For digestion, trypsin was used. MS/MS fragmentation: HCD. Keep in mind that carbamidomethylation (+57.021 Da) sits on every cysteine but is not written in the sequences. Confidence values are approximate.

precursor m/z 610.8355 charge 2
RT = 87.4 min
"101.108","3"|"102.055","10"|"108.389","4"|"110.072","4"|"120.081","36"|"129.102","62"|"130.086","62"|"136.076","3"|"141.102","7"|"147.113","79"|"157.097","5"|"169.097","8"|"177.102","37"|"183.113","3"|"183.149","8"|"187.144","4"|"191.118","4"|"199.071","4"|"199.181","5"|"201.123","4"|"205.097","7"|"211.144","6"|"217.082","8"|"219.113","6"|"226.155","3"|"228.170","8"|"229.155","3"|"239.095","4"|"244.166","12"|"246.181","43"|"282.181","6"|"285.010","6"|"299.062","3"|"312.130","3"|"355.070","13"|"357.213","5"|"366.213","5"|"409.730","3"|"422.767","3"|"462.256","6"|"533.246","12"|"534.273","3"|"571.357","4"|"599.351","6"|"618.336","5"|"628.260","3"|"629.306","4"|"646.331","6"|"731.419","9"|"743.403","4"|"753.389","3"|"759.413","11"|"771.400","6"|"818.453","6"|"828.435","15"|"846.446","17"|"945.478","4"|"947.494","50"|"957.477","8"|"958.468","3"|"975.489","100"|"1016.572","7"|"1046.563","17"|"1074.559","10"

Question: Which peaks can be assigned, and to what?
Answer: 101.108: Imm-K, 102.055: Imm-E, 120.081: Imm-F, 129.102: y1-H2O, 130.086: y1-NH3, 147.113: y1, 177.102: a2, 183.113: internal LS-H2O, 199.071: internal SE-H2O, 201.123: internal LS, 205.097: b2, 217.082: internal SE, 228.170: y2-H2O, 229.155: y2-NH3, 246.181: y2, 357.213: y3-H2O, 422.767: y7^2, 462.256: y4, 533.246: b5, 618.336: a6, 629.306: b6-NH3, 646.331: b6, 731.419: a7, 759.413: b7, 818.453: a8, 828.435: b8-H2O, 846.446: b8, 947.494: a9, 957.477: b9-H2O, 958.468: b9-NH3, 975.489: b9, 1016.572: y9, 1046.563: a10, 1074.559: b10

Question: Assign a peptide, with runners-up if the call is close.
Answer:
1. GFGDRLLSEVK (0.99)

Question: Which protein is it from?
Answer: Beta-centractin (Actr1b, Q8R5C5), residues 309 to 319 (shared; other genes: 1).

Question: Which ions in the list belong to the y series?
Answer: y1, y2, y4, y7 and y9.

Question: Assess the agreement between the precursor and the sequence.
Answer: Theoretical m/z = 610.8353, thus error = +0.3 ppm.

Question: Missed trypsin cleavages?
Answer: The missed-cleavage count is 1, with no cut after R5.